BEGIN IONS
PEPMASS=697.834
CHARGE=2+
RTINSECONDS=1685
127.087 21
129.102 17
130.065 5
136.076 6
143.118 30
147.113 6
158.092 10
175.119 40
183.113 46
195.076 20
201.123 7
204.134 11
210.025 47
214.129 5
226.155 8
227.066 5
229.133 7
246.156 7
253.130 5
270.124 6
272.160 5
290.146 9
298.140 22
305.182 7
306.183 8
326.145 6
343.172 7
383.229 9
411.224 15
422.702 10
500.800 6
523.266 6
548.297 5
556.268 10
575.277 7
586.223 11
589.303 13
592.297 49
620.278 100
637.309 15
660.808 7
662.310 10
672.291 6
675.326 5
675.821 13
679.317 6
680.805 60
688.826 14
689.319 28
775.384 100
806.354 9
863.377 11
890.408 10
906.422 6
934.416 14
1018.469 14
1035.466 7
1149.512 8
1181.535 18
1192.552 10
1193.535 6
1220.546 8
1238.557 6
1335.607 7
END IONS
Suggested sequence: [Carbamidomethyl]-RYQDWGATNAR
Confidence in the match: favoured
Neutral mass: 1393.653 Da
Ions assigned: [(175.12, "y1 +R"), (246.16, "y2 +A"), (589.30, "y6"), (775.38, "y7 +W"), (890.41, "y8 +D"), (1018.47, "y9 +Q"), (1181.54, "y10 +Y"), (214.13, "b1 +[Carbamidomethyl]-R"), (620.28, "b4 +YQD"), (806.35, "b5 +W"), (863.38, "b6 +G"), (934.42, "b7 +A"), (1035.47, "b8 +T"), (1149.51, "b9 +N"), (1220.55, "b10 +A"), (158.09, "y1-NH3"), (229.13, "y2-NH3"), (343.17, "y3-NH3"), (906.42, "a7"), (1192.55, "a10"), (688.83, "prec-H2O++"), (689.32, "prec-NH3++"), (136.08, "Y immonium")]

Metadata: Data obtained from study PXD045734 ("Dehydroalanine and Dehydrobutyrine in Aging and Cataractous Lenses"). Organism: Homo sapiens. The study quantifies dehydroalanine and dehydrobutyrine modifications on human lens proteins as a function of donor age and age-related nuclear cataract. Lenses from donors of different age groups, with or without cataract, were dissected into regions and fractionated by solubility before label-free proteomics. Recorded for this sample: material: lens fiber cells; extract: urea-insoluble fraction; lens region: outer nucleus. Enzymatic digestion was performed using trypsin. Instrument: Q Exactive (fragmentation by HCD).